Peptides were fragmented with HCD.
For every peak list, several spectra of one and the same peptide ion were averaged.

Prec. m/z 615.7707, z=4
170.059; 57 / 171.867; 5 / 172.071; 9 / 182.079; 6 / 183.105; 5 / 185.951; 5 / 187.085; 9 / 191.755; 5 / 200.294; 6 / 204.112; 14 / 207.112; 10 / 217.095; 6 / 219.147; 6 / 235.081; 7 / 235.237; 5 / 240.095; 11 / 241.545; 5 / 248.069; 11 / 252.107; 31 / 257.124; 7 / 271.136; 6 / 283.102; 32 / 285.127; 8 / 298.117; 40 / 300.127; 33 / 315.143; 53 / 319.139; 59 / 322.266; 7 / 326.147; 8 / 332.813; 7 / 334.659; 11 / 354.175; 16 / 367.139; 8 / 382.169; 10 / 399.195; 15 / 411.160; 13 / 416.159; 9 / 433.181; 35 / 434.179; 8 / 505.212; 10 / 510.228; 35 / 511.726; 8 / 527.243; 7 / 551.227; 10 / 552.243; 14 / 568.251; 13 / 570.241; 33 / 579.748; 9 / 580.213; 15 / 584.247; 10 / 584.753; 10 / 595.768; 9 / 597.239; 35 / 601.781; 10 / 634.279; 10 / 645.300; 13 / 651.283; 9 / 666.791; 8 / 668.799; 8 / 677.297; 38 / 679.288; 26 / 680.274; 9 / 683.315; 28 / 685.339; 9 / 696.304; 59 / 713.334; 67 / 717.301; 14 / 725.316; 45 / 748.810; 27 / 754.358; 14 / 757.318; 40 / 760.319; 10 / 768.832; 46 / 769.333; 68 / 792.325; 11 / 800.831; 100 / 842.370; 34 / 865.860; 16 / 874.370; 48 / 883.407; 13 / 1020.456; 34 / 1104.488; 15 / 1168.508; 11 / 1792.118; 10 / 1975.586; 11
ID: WQQGNVFSC[+57.0215]SVM[+15.9949]HEALHNHY (prob. 0.98)
Modified residues: carbamidomethylation on C9 and oxidation on M12; Monoisotopic mass: 2459.0535 Da; Bonds covered: 14 of 19; Order not shown by the fragments: W1-Q2, Q3-V6, S10-V11
Marked peaks:
| m/z | ion |
|---|---|
| 172.071 | int(GN) |
| 182.079 | y1 |
| 217.095 | y3++ |
| 248.069 | int(SC[+57.0215]) |
| 252.107 | int(HN) |
| 257.124 | int(QQ) |
| 271.136 | int(GNV) |
| 298.117 | b2-NH3 |
| 300.127 | int(QGN) |
| 315.143 | b2 |
| 319.139 | y2 |
| 399.195 | int(QGNV) |
| 416.159 | y3-NH3 |
| 433.181 | y3 |
| 434.179 | y3 13C |
| 505.212 | y12+++ |
| 552.243 | y9-CH4SO++ |
| 570.241 | y4 |
| 584.247 | y9++ |
| 584.753 | y9++ 13C |
| 597.239 | b5-NH3 |
| 645.300 | y11-CH4SO++ |
| 668.799 | y11-NH3++ |
| 677.297 | y11++ |
| 683.315 | y5 |
| 685.339 | a6 |
| 696.304 | b6-NH3 |
| 713.334 | b6 |
| 725.316 | y12-CH4SO++ |
| 748.810 | y12-NH3++ |
| 754.358 | y6 |
| 757.318 | y12++ |
| 760.319 | b19+++ |
| 768.832 | y13-CH4SO++ |
| 769.333 | y13-CH4SO++ 13C |
| 792.325 | y13-NH3++ |
| 800.831 | y13++ |
| 842.370 | b7-H2O |
| 865.860 | y14-NH3++ |
| 874.370 | y14++ |
| 883.407 | y7 |
| 1020.456 | y8 |